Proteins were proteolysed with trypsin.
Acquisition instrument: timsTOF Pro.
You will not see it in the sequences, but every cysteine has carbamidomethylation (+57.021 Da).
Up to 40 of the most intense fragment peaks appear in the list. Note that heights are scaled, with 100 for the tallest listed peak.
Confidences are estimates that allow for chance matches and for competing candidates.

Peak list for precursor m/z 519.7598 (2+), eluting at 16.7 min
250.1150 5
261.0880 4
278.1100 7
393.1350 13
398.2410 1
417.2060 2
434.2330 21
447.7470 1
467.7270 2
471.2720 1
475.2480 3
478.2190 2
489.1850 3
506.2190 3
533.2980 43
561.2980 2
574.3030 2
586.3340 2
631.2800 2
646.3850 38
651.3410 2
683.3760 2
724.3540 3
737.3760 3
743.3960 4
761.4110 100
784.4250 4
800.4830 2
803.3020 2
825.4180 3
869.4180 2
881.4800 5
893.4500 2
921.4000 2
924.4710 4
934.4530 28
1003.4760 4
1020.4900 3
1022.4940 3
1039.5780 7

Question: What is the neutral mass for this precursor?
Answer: 1037.505 Da, calculated as (m/z − 1.00728) × 2.

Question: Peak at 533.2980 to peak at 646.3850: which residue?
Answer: Gap: 113.0870 | Match: leucine or isoleucine (L/I) | Residue mass: 113.0841

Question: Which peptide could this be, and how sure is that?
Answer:
1) NYDIVTGTR, 99%

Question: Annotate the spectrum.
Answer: 250.1150 a2; 261.0880 b2-NH3; 278.1100 b2; 393.1350 b3; 417.2060 y4-NH3; 434.2330 y4; 489.1850 b4-NH3; 506.2190 b4; 533.2980 y5; 646.3850 y6; 743.3960 y7-H2O; 761.4110 y7; 924.4710 y8

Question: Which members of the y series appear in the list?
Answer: y4, y5, y6, y7 and y8.

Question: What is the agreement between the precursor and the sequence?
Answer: We calculate m/z 519.7644, so the error is -8.8 ppm.